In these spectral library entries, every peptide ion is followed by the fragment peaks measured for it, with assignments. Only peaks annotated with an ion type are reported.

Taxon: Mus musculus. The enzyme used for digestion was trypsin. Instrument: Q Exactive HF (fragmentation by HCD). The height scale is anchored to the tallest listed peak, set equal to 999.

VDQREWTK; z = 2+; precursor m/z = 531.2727
74.0606 <60> immonium T
84.0450 <43> immonium E-H2O
84.0813 <430> immonium K-NH3
101.0711 <44> immonium Q
101.1077 <46> immonium K
129.1023 <626> y1-H2O
130.0864 <344> y1-NH3
147.1128 <516> y1
159.0912 <59> immonium W
187.1076 <92> a2
215.1028 <69> b2
230.1504 <75> y2-H2O
248.1608 <176> y2
415.2208 <157> y6-H2O^2
415.7127 <227> y6-NH3^2
424.2243 <999> y6^2
434.2390 <95> y3
481.7390 <237> y7^2
522.7629 <108> precursor-NH3^2
600.2906 <122> int(QREW)
628.3020 <118> b5
786.3887 <116> a6
814.3841 <141> b6
847.4433 <72> y6
897.4161 <48> b7-H2O
915.4294 <113> b7
962.4695 <65> y7
Posterior probability: 99%

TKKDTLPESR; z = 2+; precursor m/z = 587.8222
84.0813 <430> immonium K-NH3
175.1189 <139> y1
230.1501 <366> b2
262.1504 <157> y2
473.2533 <609> y8^2
488.2486 <496> y4
537.2972 <157> y9^2
579.3087 <150> precursor-NH3^2
601.3301 <188> y5
702.3806 <515> y6
817.4088 <999> y7
945.4985 <889> y8
Posterior probability: 90%

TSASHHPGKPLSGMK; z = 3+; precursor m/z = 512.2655
110.0718 <409> immonium H
129.1027 <680> y1-H2O
130.0864 <274> y1-NH3
147.1130 <208> y1
161.0922 <557> a2
171.0764 <244> b2-H2O
186.1236 <123> int(GK)
189.0870 <333> b2
211.1463 <85> int(PL)
242.1137 <108> b3-H2O
275.1260 <89> int(HH)
283.1769 <175> int(PGK)
316.6751 <220> y6^2
335.1771 <115> y3
344.1476 <108> int(SHH-H2O)
362.1550 <97> int(SHH)
422.2090 <164> y4
433.1927 <226> int(ASHH)
457.7631 <420> y9^2
603.2595 <97> b6-H2O
621.2773 <101> b6
632.3455 <539> y6
673.8512 <350> y13^2
717.3691 <362> y14^2
817.4564 <226> y8
914.5148 <999> y9
1051.5663 <154> y10
Posterior probability: 99%

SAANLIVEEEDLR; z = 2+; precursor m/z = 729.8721
131.0816 <90> a2
158.0923 <31> y1-NH3
159.0763 <198> b2
175.1181 <57> y1
185.1650 <108> int(IV-CO)
186.0873 <105> int(AN)
200.1389 <52> int(NL-CO)
213.1595 <51> int(IV)
228.1347 <65> int(NL)
230.1133 <82> b3
288.2025 <342> y2
299.1715 <100> int(ANL)
326.1465 <43> b4-H2O
327.1272 <64> b4-NH3
344.1557 <154> b4
403.2292 <38> y3
429.2478 <79> a5
439.2282 <73> b5-H2O
440.2142 <212> b5-NH3
457.2404 <274> b5
532.2737 <74> y4
553.2997 <50> b6-NH3
570.3243 <39> b6
661.3134 <129> y5
790.3560 <324> y6
889.4263 <999> y7
1002.5095 <795> y8
1115.5930 <168> y9
1229.6442 <84> y10
Posterior probability: 99%